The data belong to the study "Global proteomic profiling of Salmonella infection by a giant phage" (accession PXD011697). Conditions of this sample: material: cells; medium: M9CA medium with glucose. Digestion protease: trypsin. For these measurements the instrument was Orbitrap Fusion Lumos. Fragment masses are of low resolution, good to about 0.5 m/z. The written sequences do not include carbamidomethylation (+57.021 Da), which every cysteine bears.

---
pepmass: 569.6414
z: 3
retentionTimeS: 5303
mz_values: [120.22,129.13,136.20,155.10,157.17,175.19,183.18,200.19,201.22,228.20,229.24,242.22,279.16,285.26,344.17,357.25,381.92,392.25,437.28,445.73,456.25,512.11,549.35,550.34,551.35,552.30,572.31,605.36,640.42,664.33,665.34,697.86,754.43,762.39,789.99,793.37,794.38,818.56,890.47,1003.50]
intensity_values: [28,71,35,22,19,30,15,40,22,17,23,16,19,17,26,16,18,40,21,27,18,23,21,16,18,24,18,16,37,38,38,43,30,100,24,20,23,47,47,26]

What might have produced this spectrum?
AGALDYLIKPLDFDR, near certain

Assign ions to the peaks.
120.22 (F immonium) | 129.13 (b2+) | 136.20 (Y immonium) | 157.17 (y1-H2O+ or b4++) | 175.19 (y1+) | 200.19 (b3+) | 285.26 (a4+) | 381.92 (y6++) | 437.28 (y3+) | 445.73 (y7++) | 552.30 (y4+) | 640.42 (y10++) | 665.34 (y5+) | 697.86 (y11++) | 754.43 (y12++) | 762.39 (y6+) | 789.99 (y13++) | 818.56 (y14++) | 890.47 (y7+) | 1003.50 (y8+)

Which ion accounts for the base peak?
That's y6+ at m/z 762.39, in other words the last 6 residues (PLDFDR), charge 1+.

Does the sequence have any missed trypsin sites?
No site was missed.

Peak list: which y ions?
y1, y3, y4, y5, y6, y7, y8, y10, y11, y12, y13 and y14.